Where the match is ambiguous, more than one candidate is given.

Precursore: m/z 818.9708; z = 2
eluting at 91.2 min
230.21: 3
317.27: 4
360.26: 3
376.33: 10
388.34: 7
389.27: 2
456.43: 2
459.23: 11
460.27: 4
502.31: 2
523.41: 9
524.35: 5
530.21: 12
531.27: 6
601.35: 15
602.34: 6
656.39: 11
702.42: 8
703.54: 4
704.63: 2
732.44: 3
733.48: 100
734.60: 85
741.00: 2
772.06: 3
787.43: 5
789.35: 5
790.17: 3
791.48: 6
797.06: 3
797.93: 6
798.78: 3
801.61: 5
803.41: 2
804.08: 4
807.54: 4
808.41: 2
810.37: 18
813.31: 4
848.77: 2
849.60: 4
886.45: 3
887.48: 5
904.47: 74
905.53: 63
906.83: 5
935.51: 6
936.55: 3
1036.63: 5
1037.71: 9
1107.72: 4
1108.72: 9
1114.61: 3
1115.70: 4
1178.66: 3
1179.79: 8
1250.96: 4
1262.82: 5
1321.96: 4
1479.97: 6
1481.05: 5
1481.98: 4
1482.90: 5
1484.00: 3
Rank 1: [TMT6plex]-SAAAATSDPLFK[TMT6plex] (confident)
Chemical formula: C68[13C]8H123N15[15N]2O22; Share of listed intensity explained: 48%; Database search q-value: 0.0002; Protein match: Outer membrane protein (PAPYR_5865, A0ABQ8UGU1); Position in protein: 7208-7219; Species: Paratrimastix pyriformis; Order not shown by the fragments: P9-L10
Peaks accounted for: {"y1": 376.33, "y2": 523.41, "y4": 733.48, "y6": 935.51, "y7": 1036.63, "y8": 1107.72, "y9": 1178.66, "b1": 317.27, "b2": 388.34, "b3": 459.23, "b4": 530.21, "b5": 601.35, "b6": 702.42, "b7": 789.35, "b8": 904.47, "b10": 1114.61, "b8-H2O": 886.45, "a2": 360.26, "a4": 502.31, "b2 isotope": 389.27, "b3 isotope": 460.27, "b5 isotope": 602.34, "b6 isotope": 703.54, "y6 isotope": 936.55}

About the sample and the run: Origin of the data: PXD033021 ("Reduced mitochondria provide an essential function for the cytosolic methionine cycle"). Origin (species): Paratrimastix pyriformis. Recorded for this sample: material: cells; tmt channels: differential centrifugation subcellular fractions (LOPIT). Cleaved with trypsin. The peptide ions were fragmented by CID; the mass spectrometer was Orbitrap Fusion. The fragment scans are low resolution (about ±0.5 m/z).